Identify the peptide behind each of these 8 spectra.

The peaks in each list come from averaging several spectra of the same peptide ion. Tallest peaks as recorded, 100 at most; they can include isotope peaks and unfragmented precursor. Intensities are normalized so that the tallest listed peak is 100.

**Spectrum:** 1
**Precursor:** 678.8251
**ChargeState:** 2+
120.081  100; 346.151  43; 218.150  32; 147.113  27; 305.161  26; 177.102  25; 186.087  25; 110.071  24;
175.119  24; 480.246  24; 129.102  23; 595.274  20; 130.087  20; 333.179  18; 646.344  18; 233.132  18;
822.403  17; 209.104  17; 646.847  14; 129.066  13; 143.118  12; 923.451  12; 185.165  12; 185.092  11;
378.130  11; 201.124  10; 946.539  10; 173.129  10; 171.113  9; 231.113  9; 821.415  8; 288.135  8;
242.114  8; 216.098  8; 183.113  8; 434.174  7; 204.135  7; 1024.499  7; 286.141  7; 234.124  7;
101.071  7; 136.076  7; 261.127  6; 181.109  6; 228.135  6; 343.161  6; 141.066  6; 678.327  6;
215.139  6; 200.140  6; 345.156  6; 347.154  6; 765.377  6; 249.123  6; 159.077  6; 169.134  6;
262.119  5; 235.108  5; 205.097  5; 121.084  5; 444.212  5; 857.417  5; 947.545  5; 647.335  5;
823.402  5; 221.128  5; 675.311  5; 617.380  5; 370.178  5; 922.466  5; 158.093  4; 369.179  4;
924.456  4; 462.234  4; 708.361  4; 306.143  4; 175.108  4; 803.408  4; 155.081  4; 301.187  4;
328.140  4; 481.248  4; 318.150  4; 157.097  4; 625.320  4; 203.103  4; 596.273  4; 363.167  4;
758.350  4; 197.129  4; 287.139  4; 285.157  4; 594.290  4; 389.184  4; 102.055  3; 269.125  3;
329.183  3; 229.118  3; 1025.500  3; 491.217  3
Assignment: AGGFTTGGLN[Deamidated]FDAK 0.99
Ion assignments:
120.081 immonium F
218.150 y2
147.113 y1
186.087 b3
480.246 y4
129.102 y1-18
595.274 y5
130.087 y1-17
333.179 y3
822.403 y8
129.066 b2
923.451 y9
378.130 int N[Deamidated]FD
201.124 y2-17
288.135 int GFT-18
216.098 int TGG
286.141 int GLN[Deamidated]
101.071 a2
228.135 int GGL
343.161 int GGLN[Deamidated]
200.140 y2-18
765.377 y7
262.119 int GGF
121.084 immonium F iso1
823.402 y8 iso1
158.093 a3
924.456 y9 iso1
462.234 y9^2+
708.361 y6
306.143 int GFT
481.248 y4 iso1
596.273 y5 iso1
363.167 int GGFT
329.183 int TGGL
491.217 int LN[Deamidated]FD

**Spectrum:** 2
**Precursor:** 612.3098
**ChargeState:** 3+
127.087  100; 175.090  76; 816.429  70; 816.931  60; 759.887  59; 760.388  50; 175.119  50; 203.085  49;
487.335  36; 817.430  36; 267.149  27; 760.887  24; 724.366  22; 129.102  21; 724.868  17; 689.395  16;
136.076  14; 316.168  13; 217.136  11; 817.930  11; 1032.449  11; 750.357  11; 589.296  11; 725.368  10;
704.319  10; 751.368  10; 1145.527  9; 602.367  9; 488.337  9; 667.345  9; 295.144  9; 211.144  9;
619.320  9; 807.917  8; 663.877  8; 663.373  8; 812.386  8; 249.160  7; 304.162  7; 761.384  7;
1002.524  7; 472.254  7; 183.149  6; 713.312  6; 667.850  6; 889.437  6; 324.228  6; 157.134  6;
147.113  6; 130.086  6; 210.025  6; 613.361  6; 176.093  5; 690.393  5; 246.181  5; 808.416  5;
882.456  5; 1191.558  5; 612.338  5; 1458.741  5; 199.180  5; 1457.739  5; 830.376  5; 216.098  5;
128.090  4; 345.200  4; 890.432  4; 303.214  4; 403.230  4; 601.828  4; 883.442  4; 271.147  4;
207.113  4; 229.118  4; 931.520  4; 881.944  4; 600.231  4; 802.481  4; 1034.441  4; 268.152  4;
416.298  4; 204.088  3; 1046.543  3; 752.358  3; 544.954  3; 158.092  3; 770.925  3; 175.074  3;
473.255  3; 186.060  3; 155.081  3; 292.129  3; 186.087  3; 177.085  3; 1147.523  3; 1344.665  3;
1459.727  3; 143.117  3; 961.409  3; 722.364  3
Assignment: AMLAN[Deamidated]MRDELSDALKR 0.99
Ion assignments:
175.090 a2
175.119 y1
203.085 b2
487.335 y4
689.395 y6
316.168 b3
602.367 y5
488.337 y4 iso1
667.345 y11^2+
807.917 y14-18^2+
667.850 y11^2+ iso1
176.093 a2 iso1
690.393 y6 iso1
808.416 y14-18^2+ iso1
345.200 y6^2+
303.214 y2
601.828 y10^2+
931.520 y8
802.481 y7
416.298 y3
204.088 b2 iso1
1046.543 y9
544.954 y14^3+
158.092 y1-17

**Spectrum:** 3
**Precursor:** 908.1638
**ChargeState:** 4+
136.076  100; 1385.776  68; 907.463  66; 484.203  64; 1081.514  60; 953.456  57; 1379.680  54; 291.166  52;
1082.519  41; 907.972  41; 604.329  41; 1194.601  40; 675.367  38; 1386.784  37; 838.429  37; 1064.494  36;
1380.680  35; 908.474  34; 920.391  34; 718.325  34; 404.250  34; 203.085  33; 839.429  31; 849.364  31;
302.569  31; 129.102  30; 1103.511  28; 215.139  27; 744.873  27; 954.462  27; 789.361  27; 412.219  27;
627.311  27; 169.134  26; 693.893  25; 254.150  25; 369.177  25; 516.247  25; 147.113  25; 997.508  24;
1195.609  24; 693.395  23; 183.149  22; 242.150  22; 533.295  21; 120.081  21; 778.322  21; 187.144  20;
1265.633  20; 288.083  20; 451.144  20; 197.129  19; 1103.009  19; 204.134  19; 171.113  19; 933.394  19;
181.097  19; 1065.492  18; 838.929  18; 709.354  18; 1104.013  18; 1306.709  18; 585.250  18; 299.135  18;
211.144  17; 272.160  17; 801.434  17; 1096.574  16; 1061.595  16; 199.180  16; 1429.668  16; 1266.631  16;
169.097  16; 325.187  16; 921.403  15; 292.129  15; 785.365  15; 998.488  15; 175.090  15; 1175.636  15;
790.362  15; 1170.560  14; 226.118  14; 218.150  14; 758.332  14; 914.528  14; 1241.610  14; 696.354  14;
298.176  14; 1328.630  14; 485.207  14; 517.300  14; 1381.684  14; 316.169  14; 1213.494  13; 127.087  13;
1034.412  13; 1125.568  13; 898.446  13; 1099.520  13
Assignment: AMLEAMMAAPVGDDVYGDDPTVN[Deamidated]ALQDYAAELSGK 0.99
Ion assignments:
136.076 immonium Y
484.203 int PVGDD
1081.514 y10
953.456 y9
291.166 y3
1082.519 y10 iso1
604.329 y6
1194.601 y11
675.367 y7
838.429 y8
1064.494 y20^2+
404.250 y4
203.085 b2
839.429 y8 iso1
849.364 b8
129.102 y1-18
954.462 y9 iso1
254.150 int PVG
369.177 int PVGD
516.247 b5
147.113 y1
1195.609 y11 iso1
533.295 y5
778.322 b7
1265.633 y12
288.083 int GDD
451.144 int YGDD
204.134 y2
1266.631 y12 iso1
325.187 int APVG
175.090 a2
298.176 int PTV
485.207 int PVGDD iso1
316.169 b3

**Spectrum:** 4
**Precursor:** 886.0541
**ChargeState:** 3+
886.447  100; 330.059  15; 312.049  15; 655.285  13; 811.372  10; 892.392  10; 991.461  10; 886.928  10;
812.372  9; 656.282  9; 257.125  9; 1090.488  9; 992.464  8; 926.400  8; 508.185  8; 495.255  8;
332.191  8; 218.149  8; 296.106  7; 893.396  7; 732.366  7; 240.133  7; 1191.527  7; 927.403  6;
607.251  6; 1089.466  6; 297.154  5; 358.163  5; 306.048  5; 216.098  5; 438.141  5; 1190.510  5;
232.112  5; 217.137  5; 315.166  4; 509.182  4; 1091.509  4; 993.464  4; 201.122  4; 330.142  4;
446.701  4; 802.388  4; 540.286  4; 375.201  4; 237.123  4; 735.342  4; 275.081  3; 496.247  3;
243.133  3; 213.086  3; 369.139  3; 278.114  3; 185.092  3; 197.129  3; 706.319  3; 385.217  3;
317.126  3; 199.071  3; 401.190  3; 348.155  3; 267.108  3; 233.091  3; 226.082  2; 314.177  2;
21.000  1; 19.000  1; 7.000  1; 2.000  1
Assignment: AGQKPSYC[Carbamidomethyl]VVTN[Deamidated]C[Carbamidomethyl]TYDGVC[Carbamidomethyl]YNAK 0.99
Ion assignments:
655.285 y5
811.372 y7
892.392 b8
991.461 b9
812.372 y7 iso1
656.282 y5 iso1
257.125 b3
992.464 b9 iso1
926.400 y8
508.185 int PSYC[Carbamidomethyl]
495.255 y4
332.191 y3
218.149 y2
893.396 b8 iso1
732.366 b7
927.403 y8 iso1
607.251 int PSYC[Carbamidomethyl]V
1089.466 y9
438.141 int C[Carbamidomethyl]YN
1190.510 y10
315.166 y3-17
509.182 int C[Carbamidomethyl]YNA
993.464 b9 iso2
201.122 y2-17
330.142 int PSY-18
446.701 b8^2+
278.114 int YN
185.092 int PS
706.319 int PSYC[Carbamidomethyl]VV
385.217 b4
317.126 int GVC[Carbamidomethyl]
348.155 int PSY
314.177 y3-18

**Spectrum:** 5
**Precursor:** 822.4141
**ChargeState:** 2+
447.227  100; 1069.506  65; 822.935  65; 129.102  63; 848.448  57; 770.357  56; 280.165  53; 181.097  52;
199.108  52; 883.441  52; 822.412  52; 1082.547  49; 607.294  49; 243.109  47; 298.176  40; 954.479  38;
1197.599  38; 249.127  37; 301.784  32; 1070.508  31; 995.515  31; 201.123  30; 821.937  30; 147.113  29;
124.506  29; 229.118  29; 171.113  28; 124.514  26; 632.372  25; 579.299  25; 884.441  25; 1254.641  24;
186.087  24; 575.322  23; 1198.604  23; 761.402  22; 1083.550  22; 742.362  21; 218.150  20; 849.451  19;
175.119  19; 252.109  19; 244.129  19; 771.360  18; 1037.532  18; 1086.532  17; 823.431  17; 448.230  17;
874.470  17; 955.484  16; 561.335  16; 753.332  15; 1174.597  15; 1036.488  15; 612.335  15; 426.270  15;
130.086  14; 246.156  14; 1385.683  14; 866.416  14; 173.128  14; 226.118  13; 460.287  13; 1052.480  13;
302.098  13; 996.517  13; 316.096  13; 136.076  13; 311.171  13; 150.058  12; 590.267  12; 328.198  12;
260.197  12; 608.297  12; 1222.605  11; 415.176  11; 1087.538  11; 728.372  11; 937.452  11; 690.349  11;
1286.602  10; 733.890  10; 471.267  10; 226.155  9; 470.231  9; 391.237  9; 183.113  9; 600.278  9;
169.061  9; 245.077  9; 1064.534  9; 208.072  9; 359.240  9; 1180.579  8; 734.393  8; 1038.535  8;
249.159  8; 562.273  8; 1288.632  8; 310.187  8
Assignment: ANGLNHYLADKPTVM 0.99
Ion assignments:
447.227 y4
1069.506 b10
770.357 b7
280.165 int PTV-18
883.441 b8
822.412 precursor^2+
607.294 b6
243.109 b3
298.176 int PTV
954.479 b9
1197.599 b11
249.127 y2
1070.508 b10 iso1
579.299 a6
884.441 b8 iso1
186.087 b2
575.322 y5
1198.604 b11 iso1
742.362 a7
771.360 b7 iso1
1037.532 y9
448.230 y4 iso1
874.470 y8
955.484 b9 iso1
753.332 b7-17
1174.597 y10
426.270 int KPTV
866.416 b8-17
1052.480 b10-17
136.076 immonium Y
150.058 y1
590.267 b6-17
608.297 b6 iso1
415.176 int NHY
937.452 b9-17
690.349 y6
470.231 b5
169.061 b2-17
1180.579 b11-17
1038.535 y9 iso1
1288.632 y11

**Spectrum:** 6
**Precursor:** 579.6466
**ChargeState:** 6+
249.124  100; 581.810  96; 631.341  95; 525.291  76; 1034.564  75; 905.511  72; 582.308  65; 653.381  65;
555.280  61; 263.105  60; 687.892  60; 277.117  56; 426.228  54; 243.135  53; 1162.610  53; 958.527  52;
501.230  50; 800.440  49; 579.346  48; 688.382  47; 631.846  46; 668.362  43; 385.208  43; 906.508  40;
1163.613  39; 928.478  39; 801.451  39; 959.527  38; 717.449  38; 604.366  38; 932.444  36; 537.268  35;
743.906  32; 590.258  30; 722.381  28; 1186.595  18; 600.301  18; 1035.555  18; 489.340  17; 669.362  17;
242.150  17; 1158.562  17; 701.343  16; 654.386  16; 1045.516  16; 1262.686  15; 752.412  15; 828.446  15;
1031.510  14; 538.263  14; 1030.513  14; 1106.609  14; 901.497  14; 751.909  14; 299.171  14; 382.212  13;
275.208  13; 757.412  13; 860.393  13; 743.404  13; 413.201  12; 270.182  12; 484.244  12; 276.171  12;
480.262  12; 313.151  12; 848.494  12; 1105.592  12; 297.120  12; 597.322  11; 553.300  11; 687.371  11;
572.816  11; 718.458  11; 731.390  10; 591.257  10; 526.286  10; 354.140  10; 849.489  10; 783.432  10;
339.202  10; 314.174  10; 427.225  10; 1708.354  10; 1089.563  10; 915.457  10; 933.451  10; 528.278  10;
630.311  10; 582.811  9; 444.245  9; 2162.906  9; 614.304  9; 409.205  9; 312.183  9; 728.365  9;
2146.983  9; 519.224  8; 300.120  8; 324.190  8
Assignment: AALESTLAAITESLKEGDAVQLVGFGTFKVNHR 0.90
Ion assignments:
581.810 y10^2+
631.341 y11^2+
525.291 y4
582.308 y10^2+ iso1
653.381 y5
555.280 b6-18
687.892 y12^2+
426.228 y3
1162.610 y10
958.527 y8
800.440 y6
688.382 y12^2+ iso1
631.846 y11^2+ iso1
668.362 b7-18
385.208 b4
1163.613 y10 iso1
801.451 y6 iso1
959.527 y8 iso1
669.362 b7-18 iso1
654.386 y5 iso1
752.412 y13^2+ iso1
828.446 b9
1106.609 b22^2+
901.497 y7
751.909 y13^2+
299.171 int AVQ
757.412 b8
743.404 y13-17^2+
270.182 int LVG
1105.592 y9
553.300 y9^2+
572.816 y10-18^2+
526.286 y4 iso1
783.432 y6-17
314.174 int ALE
427.225 y3 iso1
582.811 y10^2+ iso2
409.205 y3-17
312.183 y2

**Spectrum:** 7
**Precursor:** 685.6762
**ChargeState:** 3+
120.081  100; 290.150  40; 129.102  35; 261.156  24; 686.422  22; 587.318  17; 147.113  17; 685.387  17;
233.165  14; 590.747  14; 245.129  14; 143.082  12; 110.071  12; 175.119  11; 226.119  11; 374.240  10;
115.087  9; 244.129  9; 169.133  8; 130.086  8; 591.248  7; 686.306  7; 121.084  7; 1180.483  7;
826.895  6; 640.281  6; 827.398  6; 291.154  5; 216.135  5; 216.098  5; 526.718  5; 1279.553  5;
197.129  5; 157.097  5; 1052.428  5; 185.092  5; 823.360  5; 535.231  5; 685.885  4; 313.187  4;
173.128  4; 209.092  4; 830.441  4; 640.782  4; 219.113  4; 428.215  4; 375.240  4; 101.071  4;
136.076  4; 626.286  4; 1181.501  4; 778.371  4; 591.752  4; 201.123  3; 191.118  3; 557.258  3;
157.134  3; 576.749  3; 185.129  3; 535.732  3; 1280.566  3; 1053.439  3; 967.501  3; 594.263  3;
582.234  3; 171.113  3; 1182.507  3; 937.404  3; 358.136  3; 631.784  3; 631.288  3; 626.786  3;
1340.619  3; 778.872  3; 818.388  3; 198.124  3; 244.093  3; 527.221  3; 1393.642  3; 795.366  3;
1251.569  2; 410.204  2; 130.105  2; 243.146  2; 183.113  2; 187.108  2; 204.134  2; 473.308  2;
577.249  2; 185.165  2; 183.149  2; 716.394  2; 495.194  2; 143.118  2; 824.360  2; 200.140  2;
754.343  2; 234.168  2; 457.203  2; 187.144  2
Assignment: AAFIPSKDEEHNN[Deamidated]QVLNK 0.90; AAFIPSKDEEHN[Deamidated]NQVLNK 0.05
The fragments leave the site open.
Ion assignments under the best match:
120.081 immonium F
290.150 b3
129.102 y1-18
261.156 y2
587.318 b6
147.113 y1
143.082 b2
110.071 immonium H
374.240 y3
115.087 a2
244.129 y2-17
130.086 y1-17
686.306 int PSKDEE
121.084 immonium F iso1
826.895 y14^2+
827.398 y14^2+ iso1
291.154 b3 iso1
216.135 int SK
216.098 int N[Deamidated]Q-28
157.097 int PS-28
185.092 int PS
313.187 int PSK
830.441 b8
219.113 int AF
428.215 int PSKD
375.240 y3 iso1
101.071 immonium Q
778.371 y13^2+
191.118 int AF-28
557.258 int PSKDE
967.501 y8
358.136 int NN[Deamidated]Q
1340.619 y11
778.872 y13^2+ iso1
818.388 y14-17^2+
198.124 int SK-18
244.093 int N[Deamidated]Q
130.105 y1-18 iso1
243.146 y2-18
473.308 y4
716.394 y6
495.194 int HNN[Deamidated]Q
457.203 int NN[Deamidated]QV

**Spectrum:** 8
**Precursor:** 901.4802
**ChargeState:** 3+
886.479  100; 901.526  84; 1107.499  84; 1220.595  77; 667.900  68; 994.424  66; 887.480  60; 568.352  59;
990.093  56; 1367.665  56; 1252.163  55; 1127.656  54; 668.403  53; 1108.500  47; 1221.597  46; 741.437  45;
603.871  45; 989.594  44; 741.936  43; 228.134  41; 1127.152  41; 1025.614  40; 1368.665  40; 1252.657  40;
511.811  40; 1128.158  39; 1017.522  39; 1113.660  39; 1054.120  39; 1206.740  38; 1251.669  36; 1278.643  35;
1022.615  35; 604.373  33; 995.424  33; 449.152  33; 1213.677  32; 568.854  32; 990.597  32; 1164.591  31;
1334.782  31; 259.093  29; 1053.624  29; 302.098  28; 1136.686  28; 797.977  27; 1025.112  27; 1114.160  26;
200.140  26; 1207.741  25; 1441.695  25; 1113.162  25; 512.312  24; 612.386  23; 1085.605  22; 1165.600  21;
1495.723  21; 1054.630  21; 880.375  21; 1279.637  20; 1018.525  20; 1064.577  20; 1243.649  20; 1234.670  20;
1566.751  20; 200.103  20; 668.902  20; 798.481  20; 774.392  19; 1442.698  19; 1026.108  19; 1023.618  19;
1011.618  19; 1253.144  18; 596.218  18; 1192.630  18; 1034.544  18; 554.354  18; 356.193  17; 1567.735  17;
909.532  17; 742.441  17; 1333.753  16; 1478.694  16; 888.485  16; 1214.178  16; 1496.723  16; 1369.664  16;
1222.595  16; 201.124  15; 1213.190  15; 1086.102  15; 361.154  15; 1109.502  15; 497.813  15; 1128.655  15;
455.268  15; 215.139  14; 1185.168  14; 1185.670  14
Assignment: AKGATGRPVALLAQFLLN[Deamidated]RAGFN[Deamidated]GEE 0.99
Ion assignments:
667.900 b14^2+
568.352 b12^2+
668.403 b14^2+ iso1
741.437 b15^2+
603.871 b13^2+
741.936 b15^2+ iso1
1025.614 b20^2+
511.811 b11^2+
1206.740 b13
1022.615 b11
604.373 b13^2+ iso1
449.152 y4
1213.677 b24^2+
568.854 b12^2+ iso1
1334.782 b14
259.093 y2-18
302.098 int N[Deamidated]GE
797.977 b16^2+
200.140 b2
1207.741 b13 iso1
512.312 b11^2+ iso1
880.375 y8
1243.649 y24-17^2+
668.902 b14^2+ iso2
798.481 b16^2+ iso1
1026.108 b20^2+ iso1
1023.618 b11 iso1
596.218 y5
1567.735 y14
909.532 b10
742.441 b15^2+ iso2
1478.694 y13-18
1214.178 b24^2+ iso1
455.268 b10^2+

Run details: The specimen is from Escherichia coli. Fragment ions were generated by HCD.